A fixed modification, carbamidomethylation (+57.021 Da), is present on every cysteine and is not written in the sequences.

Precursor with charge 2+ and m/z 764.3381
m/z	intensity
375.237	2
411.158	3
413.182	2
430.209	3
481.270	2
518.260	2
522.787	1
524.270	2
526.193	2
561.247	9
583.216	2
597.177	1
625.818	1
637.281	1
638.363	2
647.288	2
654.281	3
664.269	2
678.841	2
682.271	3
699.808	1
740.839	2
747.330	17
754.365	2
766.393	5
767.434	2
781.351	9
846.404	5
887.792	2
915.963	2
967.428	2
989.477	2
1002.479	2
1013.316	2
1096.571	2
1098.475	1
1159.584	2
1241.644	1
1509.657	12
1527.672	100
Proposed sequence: HGTDDGVVWMN[-17.0265]WK - medium, 70%
Matched peaks: 411.158 is b4, 413.182 is y3-NH3, 430.209 is y3, 526.193 is b5, 561.247 is y4, 583.216 is b6, 654.281 is a7, 664.269 is b7-H2O, 682.271 is b7, 747.330 is y5, 781.351 is b8, 846.404 is y6, 967.428 is b9, 1002.479 is y8, 1098.475 is b10, 1527.672 is precursor

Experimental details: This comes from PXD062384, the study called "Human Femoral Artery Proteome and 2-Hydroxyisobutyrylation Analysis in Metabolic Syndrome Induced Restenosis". Species sampled: Homo sapiens. Enzyme: trypsin. The peptides were measured on timsTOF Pro. Note that fragments of known charge are reported as if singly charged.